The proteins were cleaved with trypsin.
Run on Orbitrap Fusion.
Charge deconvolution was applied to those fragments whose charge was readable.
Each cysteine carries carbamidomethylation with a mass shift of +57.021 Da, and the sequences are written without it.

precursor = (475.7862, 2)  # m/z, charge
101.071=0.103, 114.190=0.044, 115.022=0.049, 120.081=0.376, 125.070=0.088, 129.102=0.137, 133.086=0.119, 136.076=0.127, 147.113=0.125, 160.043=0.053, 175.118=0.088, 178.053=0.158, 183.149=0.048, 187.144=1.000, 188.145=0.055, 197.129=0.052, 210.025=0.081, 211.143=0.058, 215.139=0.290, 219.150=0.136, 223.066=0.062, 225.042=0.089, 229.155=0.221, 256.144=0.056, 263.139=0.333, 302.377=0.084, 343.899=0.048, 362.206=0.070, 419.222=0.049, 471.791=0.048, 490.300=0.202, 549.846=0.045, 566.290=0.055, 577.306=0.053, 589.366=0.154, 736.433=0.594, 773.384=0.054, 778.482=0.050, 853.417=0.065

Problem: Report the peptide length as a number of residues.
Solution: Its length is 8 residues.

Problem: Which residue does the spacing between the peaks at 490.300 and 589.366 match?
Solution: The gap equals 99.066 and corresponds to valine (V), which has a residue mass of 99.068.

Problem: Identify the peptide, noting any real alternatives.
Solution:
1. TLFVLTTR 95%

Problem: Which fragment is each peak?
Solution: {"120.081": "imm(F)", "175.118": "y(1)", "187.144": "a(2)", "188.145": "a(2) iso1", "197.129": "b(2)-H2O", "215.139": "b(2)", "362.206": "b(3)", "490.300": "y(4)", "589.366": "y(5)", "736.433": "y(6)"}

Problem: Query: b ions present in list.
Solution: b2 and b3.

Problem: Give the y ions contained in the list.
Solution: y1, y4, y5 and y6.